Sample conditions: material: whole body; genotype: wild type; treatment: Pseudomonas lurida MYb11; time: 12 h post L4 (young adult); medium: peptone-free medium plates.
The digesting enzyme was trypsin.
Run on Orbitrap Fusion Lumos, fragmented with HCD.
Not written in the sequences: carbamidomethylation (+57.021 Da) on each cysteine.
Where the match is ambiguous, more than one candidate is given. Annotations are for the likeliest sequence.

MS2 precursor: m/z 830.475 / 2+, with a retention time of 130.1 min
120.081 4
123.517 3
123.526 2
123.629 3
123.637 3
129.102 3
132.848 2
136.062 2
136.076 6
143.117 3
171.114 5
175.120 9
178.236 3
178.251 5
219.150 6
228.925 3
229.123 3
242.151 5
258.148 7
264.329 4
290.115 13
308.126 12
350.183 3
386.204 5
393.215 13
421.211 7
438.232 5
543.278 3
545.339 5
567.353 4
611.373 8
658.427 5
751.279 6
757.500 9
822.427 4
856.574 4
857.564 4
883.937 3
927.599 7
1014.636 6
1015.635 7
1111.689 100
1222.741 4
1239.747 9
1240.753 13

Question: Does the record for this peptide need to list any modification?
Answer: Nope.

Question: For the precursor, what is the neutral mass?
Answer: Using (m/z − 1.00728) × 2, the mass is 1658.935 Da.

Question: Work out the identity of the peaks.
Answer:
m/z 136.076: imm Y
m/z 143.117: internal GL-CO
m/z 171.114: internal GL
m/z 175.120: y1
m/z 242.151: internal LQ
m/z 258.148: internal SGL
m/z 290.115: b3-H2O
m/z 308.126: b3
m/z 386.204: internal SGLQ
m/z 393.215: a4
m/z 421.211: b4
m/z 545.339: y5
m/z 567.353: internal PSAVVL
m/z 611.373: y12-H2O 2+
m/z 658.427: y6
m/z 757.500: y7
m/z 856.574: y8
m/z 927.599: y9
m/z 1014.636: y10
m/z 1015.635: y10 iso1
m/z 1111.689: y11
m/z 1239.747: y12
m/z 1240.753: y12 iso1

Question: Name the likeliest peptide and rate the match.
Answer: YSGLQPSAVVLVATVR (very strong)

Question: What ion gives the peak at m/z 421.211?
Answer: At m/z 421.211: b4, corresponding to the first 4 residues (YSGL), charge 1+.

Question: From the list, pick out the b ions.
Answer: b3 and b4.

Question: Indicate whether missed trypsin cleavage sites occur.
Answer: Zero.

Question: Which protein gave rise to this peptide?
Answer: formate--tetrahydrofolate ligase (CELE_K07E3.4, Q21284), residues 390 to 405.